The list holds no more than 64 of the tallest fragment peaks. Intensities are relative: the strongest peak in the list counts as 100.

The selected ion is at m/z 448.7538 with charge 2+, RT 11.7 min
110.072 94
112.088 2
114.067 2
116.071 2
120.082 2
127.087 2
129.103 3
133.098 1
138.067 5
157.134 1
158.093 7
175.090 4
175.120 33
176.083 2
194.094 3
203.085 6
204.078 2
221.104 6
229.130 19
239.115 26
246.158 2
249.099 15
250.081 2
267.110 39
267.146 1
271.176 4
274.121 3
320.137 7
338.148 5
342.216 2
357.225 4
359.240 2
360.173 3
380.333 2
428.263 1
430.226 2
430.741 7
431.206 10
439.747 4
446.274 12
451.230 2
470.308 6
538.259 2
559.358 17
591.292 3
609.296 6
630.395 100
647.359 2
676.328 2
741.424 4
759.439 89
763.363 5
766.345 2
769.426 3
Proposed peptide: HEALSALR
Assignment confidence: 99%
Formula: C38H65N13O12
Mass error: +6.1 ppm
Protein match: Glutamine--fructose-6-phosphate aminotransferase [isomerizing] (glmS, Q726F2)
Residues: 432-439
Neutral mass: 895.493 Da
Residues the ladder does not order: none
Peak assignments: 175.120 y_1 | 359.240 y_3 | 446.274 y_4 | 559.358 y_5 | 630.395 y_6 | 759.439 y_7 | 267.110 b_2 | 338.148 b_3 | 451.230 b_4 | 538.259 b_5 | 609.296 b_6 | 158.093 y_1-NH3 | 271.176 y_2-NH3 | 342.216 y_3-NH3 | 428.263 y_4-H2O | 741.424 y_7-H2O | 249.099 b_2-H2O | 320.137 b_3-H2O | 591.292 b_6-H2O | 239.115 a_2 | 439.747 p-H2O++ | 110.072 H immonium | 112.088 R-NH3 immonium
Probable co-eluting peptide: RSLILSDEEKR (3+), giving 357.225 b_3 | 470.308 b_4 | 676.328 y_5 | 763.363 y_6

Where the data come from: The study covers Nitratidesulfovibrio vulgaris str. Hildenborough and Methanococcus maripaludis S2. Sample details: material: whole cells; medium: CCMA medium, anaerobic, 37 °C; time: stationary phase. Digestion: trypsin. Setup: Orbitrap Exploris 480, HCD.